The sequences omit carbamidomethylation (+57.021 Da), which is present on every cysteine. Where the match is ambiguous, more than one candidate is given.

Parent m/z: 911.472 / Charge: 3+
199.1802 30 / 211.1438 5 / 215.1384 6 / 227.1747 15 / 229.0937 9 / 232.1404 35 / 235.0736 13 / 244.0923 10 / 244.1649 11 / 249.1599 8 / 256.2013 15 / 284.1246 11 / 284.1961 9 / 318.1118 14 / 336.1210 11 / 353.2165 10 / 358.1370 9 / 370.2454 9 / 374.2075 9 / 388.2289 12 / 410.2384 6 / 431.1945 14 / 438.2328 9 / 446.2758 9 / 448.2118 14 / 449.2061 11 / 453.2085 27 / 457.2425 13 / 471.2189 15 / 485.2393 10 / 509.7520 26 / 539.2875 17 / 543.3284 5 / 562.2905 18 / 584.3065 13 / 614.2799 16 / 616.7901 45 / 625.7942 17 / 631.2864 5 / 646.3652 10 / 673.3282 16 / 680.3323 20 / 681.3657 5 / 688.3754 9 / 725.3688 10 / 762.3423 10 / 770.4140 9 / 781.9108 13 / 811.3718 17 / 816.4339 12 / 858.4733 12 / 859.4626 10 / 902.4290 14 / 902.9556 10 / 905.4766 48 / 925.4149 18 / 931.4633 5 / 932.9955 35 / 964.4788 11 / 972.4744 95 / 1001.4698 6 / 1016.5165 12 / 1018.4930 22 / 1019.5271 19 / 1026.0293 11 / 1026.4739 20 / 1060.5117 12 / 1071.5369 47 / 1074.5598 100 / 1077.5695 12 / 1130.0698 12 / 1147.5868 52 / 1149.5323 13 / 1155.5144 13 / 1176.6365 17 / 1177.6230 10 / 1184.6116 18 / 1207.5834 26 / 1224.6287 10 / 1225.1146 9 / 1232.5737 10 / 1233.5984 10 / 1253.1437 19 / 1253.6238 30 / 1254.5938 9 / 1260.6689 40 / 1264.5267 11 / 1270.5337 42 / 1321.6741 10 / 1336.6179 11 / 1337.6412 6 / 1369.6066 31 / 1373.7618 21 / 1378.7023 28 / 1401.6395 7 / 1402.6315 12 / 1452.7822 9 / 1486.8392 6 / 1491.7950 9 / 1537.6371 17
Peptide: ILGGNEPGEPIYIGHIVPLGAADTDGR as its M+1 isotope, favoured, 80%; or ILGGN[+0.9840]EPGEPIYIGHIVPLGAADTDGR, outside chance, 5%
The 1 Da shift has two readings: isotope or deamidation.
Protein's organism: Homo sapiens
Peak identities, assuming the first: [(199.1802, "a(2)"), (227.1747, "b(2)"), (229.0937, "int. GGN"), (232.1404, "y(2)"), (256.2013, "a(3)"), (284.1246, "int. EPG"), (284.1961, "b(3)"), (358.1370, "int. GGNE"), (374.2075, "int. PIY"), (410.2384, "int. PLGAA"), (431.1945, "y(4)-NH3"), (438.2328, "b(5)-NH3"), (448.2118, "y(4)"), (584.3065, "b(6)"), (681.3657, "b(7)"), (762.3423, "y(8)"), (905.4766, "p-NH3+++"), (932.9955, "y(18)++"), (964.4788, "b(10)"), (972.4744, "y(10)"), (1026.0293, "y(20)++"), (1060.5117, "b(11)-NH3"), (1071.5369, "y(11)"), (1074.5598, "y(21)++"), (1077.5695, "b(11)"), (1130.0698, "y(22)-H2O++"), (1184.6116, "y(12)"), (1224.6287, "y(24)++"), (1253.1437, "y(25)++"), (1321.6741, "y(13)"), (1378.7023, "y(14)"), (1491.7950, "y(15)")]

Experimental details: Source species: Homo sapiens. Sample conditions: material: cell lysate tryptic digest; method: 1D RP UHPLC-MS/MS, 360 min gradient. Enzymatic digestion was performed using trypsin. The fragmentation method was HCD.